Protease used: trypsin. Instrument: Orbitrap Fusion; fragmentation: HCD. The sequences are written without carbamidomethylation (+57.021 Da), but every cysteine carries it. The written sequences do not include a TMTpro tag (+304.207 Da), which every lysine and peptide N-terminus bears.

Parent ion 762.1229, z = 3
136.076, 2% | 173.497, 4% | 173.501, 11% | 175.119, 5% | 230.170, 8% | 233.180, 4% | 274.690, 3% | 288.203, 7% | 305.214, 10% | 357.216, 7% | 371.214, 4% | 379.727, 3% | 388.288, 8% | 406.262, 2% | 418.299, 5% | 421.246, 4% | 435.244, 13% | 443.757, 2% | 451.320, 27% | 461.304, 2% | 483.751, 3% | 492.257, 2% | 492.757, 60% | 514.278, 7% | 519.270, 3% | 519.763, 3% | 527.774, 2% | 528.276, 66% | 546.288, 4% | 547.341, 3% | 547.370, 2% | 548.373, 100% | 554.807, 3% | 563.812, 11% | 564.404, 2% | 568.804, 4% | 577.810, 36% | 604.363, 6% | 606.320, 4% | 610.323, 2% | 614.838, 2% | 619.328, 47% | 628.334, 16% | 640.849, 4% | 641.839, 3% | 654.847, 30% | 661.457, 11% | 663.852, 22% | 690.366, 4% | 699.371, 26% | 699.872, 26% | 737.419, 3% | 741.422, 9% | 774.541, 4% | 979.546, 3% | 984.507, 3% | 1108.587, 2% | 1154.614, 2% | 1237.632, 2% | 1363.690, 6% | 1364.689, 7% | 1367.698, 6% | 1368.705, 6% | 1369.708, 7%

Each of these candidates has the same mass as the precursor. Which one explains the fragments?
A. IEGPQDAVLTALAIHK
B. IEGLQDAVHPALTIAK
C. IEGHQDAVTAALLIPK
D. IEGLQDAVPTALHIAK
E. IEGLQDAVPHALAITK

C fits best.

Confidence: 0.99
Interpreted peaks: y2^2+ = 274.69, intact tag = 305.21, int TAAL = 357.22, b4^2+ = 371.21, b1 = 418.30, b5^2+ = 435.24, y1 = 451.32, b6-H2O^2+ = 483.75, b6^2+ = 492.76, b7-H2O^2+ = 519.27, b7-NH3^2+ = 519.76, b7^2+ = 528.28, b2 = 547.34, y2 = 548.37, b8-H2O^2+ = 568.80, b8^2+ = 577.81, b3 = 604.36, b9-H2O^2+ = 619.33, b9^2+ = 628.33, b10-H2O^2+ = 654.85, y3 = 661.46, b10^2+ = 663.85, b11-H2O^2+ = 690.37, b11^2+ = 699.37, b11^2+ M+1 = 699.87, b4 = 741.42, y4 = 774.54, b6 = 984.51, b8 = 1154.61
Probably mixed in: TLSMIEEEIR (2+), giving y1 = 175.12, y2 = 288.20, y4 = 546.29, b4 = 737.42, b6 = 979.55, b7 = 1108.59, b8 = 1237.63